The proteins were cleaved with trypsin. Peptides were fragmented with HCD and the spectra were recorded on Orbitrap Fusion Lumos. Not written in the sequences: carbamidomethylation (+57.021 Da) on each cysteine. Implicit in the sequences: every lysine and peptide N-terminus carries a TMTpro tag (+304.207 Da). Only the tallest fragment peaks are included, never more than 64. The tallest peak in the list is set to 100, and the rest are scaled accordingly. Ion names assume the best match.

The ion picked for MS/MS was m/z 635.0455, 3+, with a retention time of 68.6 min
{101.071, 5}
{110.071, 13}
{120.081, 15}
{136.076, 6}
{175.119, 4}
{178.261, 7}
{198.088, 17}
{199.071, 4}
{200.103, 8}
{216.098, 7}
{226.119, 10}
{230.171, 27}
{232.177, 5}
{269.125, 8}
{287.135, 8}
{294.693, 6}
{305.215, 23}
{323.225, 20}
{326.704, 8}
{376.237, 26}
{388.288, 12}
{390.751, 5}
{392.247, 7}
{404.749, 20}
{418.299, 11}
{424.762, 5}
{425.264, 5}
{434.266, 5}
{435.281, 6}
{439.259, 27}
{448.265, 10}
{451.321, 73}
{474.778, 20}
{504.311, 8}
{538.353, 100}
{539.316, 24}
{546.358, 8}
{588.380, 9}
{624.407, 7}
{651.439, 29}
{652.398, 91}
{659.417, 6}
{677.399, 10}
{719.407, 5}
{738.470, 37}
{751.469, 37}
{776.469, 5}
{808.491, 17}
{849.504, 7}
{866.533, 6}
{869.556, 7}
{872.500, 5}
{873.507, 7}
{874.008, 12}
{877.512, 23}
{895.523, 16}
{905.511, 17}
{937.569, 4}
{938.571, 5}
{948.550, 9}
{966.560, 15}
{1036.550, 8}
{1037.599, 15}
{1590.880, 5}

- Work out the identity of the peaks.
  immonium Q at 101.071, immonium F at 120.081, internal QS-H2O at 198.088, internal AQ at 200.103, internal QS at 216.098, internal AQS-H2O at 269.125, internal AQS at 287.135, intact tag at 305.215, b1 at 392.247, y5-H2O^2 at 424.762, y5-H2O^2 13C at 425.264, y1 at 451.321, y2 at 538.353, b2 at 539.316, a3 at 624.407, y3 at 651.439, b3 at 652.398, y4 at 738.470, b4 at 751.469, b5 at 808.491, y5-NH3 at 849.504, y5 at 866.533, b6-H2O at 877.512, b6 at 895.523, y6 at 937.569, a7 at 938.571, b7-H2O at 948.550, b7 at 966.560, b8 at 1037.599

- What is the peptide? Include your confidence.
  SFLVGSAAQSLSK
Match probability: 0.99
Other possibilities: none close
Apparently also in the isolation window: LQMVEMPLAHK [z=3] - b2 at 546.358, y2 at 588.380, y3 at 659.417, b3 at 677.399, b4 at 776.469, y5 at 869.556, b5 at 905.511, b6 at 1036.550